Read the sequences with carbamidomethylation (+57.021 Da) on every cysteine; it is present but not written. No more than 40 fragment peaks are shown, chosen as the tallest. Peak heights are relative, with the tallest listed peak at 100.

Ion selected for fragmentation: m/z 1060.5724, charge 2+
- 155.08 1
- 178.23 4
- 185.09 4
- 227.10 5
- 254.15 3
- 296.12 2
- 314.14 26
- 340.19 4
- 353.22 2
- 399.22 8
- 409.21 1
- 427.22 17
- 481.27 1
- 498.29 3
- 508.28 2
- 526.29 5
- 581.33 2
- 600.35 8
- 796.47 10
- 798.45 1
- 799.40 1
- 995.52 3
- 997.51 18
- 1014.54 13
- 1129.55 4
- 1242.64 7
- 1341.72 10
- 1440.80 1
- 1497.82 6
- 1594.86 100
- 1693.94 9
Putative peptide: SPEIVPGVVLDW(+31.99)PVPTVQR
Conf.: good
Lower-ranked matches: -
Calculated mass: 2119.1314 Da; Precursor error: -0.5 ppm; Cleavages seen: 12 of 18; Organism: Trichoplusia ni; Residues whose order the peaks leave open: S1-P2, P13-V14, P15-R19
Annotation: [(155.08, "int. PG"), (185.09, "b(2)"), (227.10, "int. PE"), (254.15, "int. VPG"), (296.12, "b(3)-H2O"), (314.14, "b(3)"), (340.19, "int. PEI"), (353.22, "int. VPGV"), (399.22, "a(4)"), (409.21, "b(4)-H2O"), (427.22, "b(4)"), (498.29, "a(5)"), (508.28, "b(5)-H2O"), (526.29, "b(5)"), (581.33, "int. PGVVLD"), (600.35, "y(5)"), (796.47, "y(7)"), (997.51, "y(8)-NH3"), (1014.54, "y(8)"), (1129.55, "y(9)"), (1242.64, "y(10)"), (1341.72, "y(11)"), (1440.80, "y(12)"), (1497.82, "y(13)"), (1594.86, "y(14)"), (1693.94, "y(15)")]

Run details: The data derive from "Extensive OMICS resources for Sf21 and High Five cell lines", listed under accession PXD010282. The study covers Spodoptera frugiperda and Trichoplusia ni. Conditions of this sample: strain: High Five; material: cells; extract: tryptic peptides, high pH reversed-phase prefractionated; method: MaxQuant Andromeda peak list, HCD FTMS. Protease: trypsin. Fragment m/z values are singly charged equivalents where a charge could be assigned, and as recorded otherwise.